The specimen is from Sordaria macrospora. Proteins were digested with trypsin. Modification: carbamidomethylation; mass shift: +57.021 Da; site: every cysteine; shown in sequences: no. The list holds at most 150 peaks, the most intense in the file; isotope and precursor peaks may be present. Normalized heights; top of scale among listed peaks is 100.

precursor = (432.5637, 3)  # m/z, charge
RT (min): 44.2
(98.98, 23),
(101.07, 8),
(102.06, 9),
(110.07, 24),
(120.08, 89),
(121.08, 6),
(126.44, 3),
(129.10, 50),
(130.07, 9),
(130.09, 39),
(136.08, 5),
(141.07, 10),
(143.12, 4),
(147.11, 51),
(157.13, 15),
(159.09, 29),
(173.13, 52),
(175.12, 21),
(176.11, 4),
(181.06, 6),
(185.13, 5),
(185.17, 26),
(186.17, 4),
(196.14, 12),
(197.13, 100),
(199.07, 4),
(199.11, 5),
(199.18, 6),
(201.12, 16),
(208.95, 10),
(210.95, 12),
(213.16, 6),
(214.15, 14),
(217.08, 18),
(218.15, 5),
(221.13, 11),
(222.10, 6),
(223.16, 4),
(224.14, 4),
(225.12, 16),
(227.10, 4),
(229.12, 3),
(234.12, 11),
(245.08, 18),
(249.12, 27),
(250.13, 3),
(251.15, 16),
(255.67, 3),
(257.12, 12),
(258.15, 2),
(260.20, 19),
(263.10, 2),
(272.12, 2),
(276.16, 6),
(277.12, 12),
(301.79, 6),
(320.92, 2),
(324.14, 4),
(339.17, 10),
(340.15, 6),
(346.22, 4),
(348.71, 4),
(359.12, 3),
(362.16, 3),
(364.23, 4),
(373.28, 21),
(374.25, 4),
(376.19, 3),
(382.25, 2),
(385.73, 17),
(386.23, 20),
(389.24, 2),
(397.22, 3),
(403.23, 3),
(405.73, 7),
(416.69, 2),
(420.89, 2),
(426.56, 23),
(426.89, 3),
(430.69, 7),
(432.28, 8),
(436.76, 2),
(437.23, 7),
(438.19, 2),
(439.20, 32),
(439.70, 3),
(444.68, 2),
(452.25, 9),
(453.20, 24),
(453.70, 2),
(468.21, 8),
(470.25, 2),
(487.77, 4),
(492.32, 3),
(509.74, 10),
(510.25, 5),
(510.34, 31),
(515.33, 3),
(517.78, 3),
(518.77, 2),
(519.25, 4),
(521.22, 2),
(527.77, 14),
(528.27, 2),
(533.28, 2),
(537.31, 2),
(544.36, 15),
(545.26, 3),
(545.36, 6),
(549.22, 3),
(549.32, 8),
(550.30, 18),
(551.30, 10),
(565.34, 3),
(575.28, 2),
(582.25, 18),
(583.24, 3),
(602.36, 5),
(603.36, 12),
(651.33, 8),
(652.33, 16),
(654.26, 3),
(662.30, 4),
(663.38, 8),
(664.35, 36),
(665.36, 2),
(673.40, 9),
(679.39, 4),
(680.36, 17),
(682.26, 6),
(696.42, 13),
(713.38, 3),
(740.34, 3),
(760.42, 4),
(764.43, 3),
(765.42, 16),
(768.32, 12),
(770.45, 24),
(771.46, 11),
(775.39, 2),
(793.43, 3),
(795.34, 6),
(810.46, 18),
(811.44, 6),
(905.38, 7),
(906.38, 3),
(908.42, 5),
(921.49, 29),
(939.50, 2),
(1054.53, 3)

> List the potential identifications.
QLDENWHLLK (prob. 99%)

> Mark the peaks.
101.07: a1
102.06: imm(E)
110.07: imm(H)
129.10: y1-H2O
130.09: y1-NH3
147.11: y1
159.09: imm(W)
214.15: a2
224.14: b2-H2O
225.12: b2-NH3
255.67: y4^2
260.20: y2
339.17: b3-H2O
340.15: b3-NH3
348.71: y5^2
359.12: internal DEN
364.23: internal HLL
373.28: y3
397.22: y6-NH3^2
405.73: y6^2
426.56: parent-H2O^3
426.89: parent-H2O^3 iso1
437.23: internal WHL
438.19: internal NWH
453.20: b7-H2O^2
453.70: b7-H2O^2 iso1
468.21: b4-H2O
470.25: y7^2
509.74: b8-H2O^2
510.34: y4
518.77: y8-H2O^2
519.25: y8-NH3^2
527.77: y8^2
528.27: y8^2 iso1
582.25: b5-H2O
679.39: y5-NH3
696.42: y5
768.32: b6-H2O
793.43: y6-NH3
810.46: y6
905.38: b7-H2O
906.38: b7-NH3
921.49: y7-H2O
939.50: y7
1054.53: y8